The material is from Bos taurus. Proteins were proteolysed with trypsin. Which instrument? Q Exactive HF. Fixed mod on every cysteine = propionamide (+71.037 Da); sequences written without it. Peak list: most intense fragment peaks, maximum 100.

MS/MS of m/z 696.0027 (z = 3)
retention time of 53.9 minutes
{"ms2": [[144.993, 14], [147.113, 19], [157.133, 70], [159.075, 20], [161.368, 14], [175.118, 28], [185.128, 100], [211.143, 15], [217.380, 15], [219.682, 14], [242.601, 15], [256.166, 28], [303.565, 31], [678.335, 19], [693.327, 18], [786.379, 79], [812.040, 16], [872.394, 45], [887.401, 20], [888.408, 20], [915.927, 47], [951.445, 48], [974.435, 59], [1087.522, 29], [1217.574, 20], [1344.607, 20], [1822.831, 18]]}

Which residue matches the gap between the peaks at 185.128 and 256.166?
The difference is 71.038, which corresponds to alanine (A), residue mass 71.037.

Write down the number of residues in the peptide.
20 residues in total.

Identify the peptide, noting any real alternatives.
{"LAASGDGGLQELSGHFENQR": "secure, 99%"}

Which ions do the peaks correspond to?
185.128 (b2+), 786.379 (y14++), 157.133 (a2+), 974.435 (y8+), 951.445 (y18++), 915.927 (y17++), 872.394 (y16++), 1087.522 (y9+), 256.166 (b3+), 175.118 (y1+), 888.408 (y7+ isotope), 159.075 (internal AS), 1344.607 (y11+), 887.401 (y7+), 693.327 (y5+)

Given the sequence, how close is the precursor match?
-0.6 ppm, based on a calculated m/z of 696.0031.

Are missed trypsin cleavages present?
No site was missed.

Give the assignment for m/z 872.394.
The ion y16++ gives the peak at m/z 872.394; it corresponds to the last 16 residues (GDGGLQELSGHFENQR), charge 2+.